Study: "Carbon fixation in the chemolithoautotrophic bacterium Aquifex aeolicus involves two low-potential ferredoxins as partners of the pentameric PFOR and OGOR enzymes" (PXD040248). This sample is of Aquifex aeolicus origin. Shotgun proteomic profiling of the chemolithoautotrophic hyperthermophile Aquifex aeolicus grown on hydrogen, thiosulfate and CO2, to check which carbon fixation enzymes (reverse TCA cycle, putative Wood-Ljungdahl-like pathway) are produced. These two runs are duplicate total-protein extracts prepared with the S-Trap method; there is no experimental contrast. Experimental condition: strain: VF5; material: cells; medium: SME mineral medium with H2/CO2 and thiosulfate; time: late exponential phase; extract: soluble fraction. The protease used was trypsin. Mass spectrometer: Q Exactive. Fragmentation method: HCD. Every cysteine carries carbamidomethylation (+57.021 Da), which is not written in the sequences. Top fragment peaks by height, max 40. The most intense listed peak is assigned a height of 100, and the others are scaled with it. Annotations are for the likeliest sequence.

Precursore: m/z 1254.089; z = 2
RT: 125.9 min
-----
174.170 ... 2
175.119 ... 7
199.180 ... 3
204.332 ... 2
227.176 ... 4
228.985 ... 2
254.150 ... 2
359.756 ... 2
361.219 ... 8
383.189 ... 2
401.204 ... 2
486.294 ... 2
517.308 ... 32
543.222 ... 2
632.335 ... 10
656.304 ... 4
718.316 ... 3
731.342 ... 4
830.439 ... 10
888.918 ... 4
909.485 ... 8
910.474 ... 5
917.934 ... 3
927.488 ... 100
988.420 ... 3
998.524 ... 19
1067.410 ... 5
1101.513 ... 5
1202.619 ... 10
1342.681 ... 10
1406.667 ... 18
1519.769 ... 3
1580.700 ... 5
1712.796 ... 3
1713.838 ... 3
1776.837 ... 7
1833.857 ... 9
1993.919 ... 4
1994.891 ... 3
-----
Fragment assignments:
175.119: y1
199.180: a2
227.176: b2
361.219: y3
401.204: int. LESA
517.308: y5
632.335: y6
656.304: b6-H2O
731.342: b7
830.439: y8
888.918: y17 2+
909.485: y9-H2O
910.474: y9-NH3
927.488: y9
988.420: b9
998.524: y10
1101.513: b10
1202.619: y12
1342.681: y14-CH4SO
1406.667: y14
1519.769: y15
1580.700: b15
1776.837: y17
1833.857: y18
1993.919: y19
Best match: ILESACGPCIGM[+15.9949]GFAPPTN[+0.9840]GVSVR - 99%
Calculated mass: 2506.1655 Da; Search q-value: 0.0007; Species: Aquifex aeolicus; Measured neutral mass: 2506.163 Da